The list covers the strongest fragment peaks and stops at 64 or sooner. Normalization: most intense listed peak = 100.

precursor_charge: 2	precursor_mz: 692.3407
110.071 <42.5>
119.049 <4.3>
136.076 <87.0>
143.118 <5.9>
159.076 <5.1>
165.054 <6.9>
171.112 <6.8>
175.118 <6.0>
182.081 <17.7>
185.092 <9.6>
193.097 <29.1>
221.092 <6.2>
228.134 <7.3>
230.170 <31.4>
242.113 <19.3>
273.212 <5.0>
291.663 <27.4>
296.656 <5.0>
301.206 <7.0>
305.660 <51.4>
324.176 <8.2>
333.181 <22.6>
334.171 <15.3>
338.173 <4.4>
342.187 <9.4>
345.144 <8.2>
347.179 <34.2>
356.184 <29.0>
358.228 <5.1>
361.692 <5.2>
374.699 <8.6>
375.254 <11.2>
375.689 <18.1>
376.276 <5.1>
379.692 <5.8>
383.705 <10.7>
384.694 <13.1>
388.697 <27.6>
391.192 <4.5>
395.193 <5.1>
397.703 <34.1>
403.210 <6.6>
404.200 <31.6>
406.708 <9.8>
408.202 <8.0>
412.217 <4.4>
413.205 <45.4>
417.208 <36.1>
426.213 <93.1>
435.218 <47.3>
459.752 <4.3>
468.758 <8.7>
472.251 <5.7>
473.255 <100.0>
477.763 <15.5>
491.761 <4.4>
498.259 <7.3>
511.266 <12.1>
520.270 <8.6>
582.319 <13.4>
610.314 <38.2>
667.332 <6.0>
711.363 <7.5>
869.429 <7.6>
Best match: [+229.1629]-AGDHTTGLGYY
ID confidence: confident, 99%
Chemical formula: C59[13C]4H91N14[15N]O20
Theoretical neutral mass: 1382.6669 Da
Bond coverage: 10 of 10
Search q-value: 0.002
Protein: MAM domain-containing protein 2 (MAMDC2, Q7Z304)
Protein positions: 372-382
Observed mass: 1382.667 Da
Cleavage: one end was not made by the enzyme
Matched peaks:
110.071 <42.5> (immonium H)
119.049 <4.3> (?)
136.076 <87.0> (immonium Y)
143.118 <5.9> (int. GL-CO)
159.076 <5.1> (int. TG)
165.054 <6.9> (?)
171.112 <6.8> (int. GL)
175.118 <6.0> (?)
182.081 <17.7> (y1)
185.092 <9.6> (?)
193.097 <29.1> (int. GY-CO)
221.092 <6.2> (int. GY)
228.134 <7.3> (int. GLG)
230.170 <31.4> (cleaved tag)
242.113 <19.3> (?)
273.212 <5.0> (a1)
291.663 <27.4> (?)
296.656 <5.0> (?)
301.206 <7.0> (b1)
305.660 <51.4> (?)
324.176 <8.2> (?)
333.181 <22.6> (?)
334.171 <15.3> (?)
338.173 <4.4> (?)
342.187 <9.4> (?)
345.144 <8.2> (y2)
347.179 <34.2> (b5-H2O^2+)
356.184 <29.0> (b5^2+)
358.228 <5.1> (b2)
361.692 <5.2> (?)
374.699 <8.6> (?)
375.254 <11.2> (?)
375.689 <18.1> (?)
376.276 <5.1> (?)
379.692 <5.8> (?)
383.705 <10.7> (?)
384.694 <13.1> (?)
388.697 <27.6> (?)
391.192 <4.5> (?)
395.193 <5.1> (?)
397.703 <34.1> (b6-H2O^2+)
403.210 <6.6> (?)
404.200 <31.6> (?)
406.708 <9.8> (b6^2+)
408.202 <8.0> (?)
412.217 <4.4> (?)
413.205 <45.4> (?)
417.208 <36.1> (?)
426.213 <93.1> (b7-H2O^2+)
435.218 <47.3> (b7^2+)
459.752 <4.3> (?)
468.758 <8.7> (?)
472.251 <5.7> (?)
473.255 <100.0> (b3)
477.763 <15.5> (?)
491.761 <4.4> (b8^2+)
498.259 <7.3> (?)
511.266 <12.1> (b9-H2O^2+)
520.270 <8.6> (b9^2+)
582.319 <13.4> (a4)
610.314 <38.2> (b4)
667.332 <6.0> (?)
711.363 <7.5> (b5)
869.429 <7.6> (b7)

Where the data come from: Source organism: Homo sapiens. Experimental condition: run type: fraction series; material: corneal stroma tissue (surgical lenticule); clinical group: myopia; tmt channels: low myopia (3 pools) and high myopia (3 pools); fraction: fraction 8. Digestion protease: trypsin. Acquisition: HCD on Q Exactive.